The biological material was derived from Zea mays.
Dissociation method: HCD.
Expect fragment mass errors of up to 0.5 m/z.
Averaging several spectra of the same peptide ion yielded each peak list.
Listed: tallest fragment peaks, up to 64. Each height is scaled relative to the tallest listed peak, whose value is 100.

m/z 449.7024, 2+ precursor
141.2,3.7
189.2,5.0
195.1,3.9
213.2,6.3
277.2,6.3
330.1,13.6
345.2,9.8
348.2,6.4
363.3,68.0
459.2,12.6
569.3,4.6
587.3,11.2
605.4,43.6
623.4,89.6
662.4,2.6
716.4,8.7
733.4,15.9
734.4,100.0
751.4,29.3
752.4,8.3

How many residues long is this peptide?
Length: 7 residues.

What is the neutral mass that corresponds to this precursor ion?
897.390 Da [(m/z − 1.00728) × 2].

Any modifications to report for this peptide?
No.

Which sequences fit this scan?
FQEMSEK
Reliability: very strong, 99%

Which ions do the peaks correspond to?
y3 = 363.3, y5 = 623.4, y6 = 751.4, y3-H2O = 345.2, y6-H2O = 733.4, b5-H2O = 605.4, b6-H2O or y6-NH3 = 734.4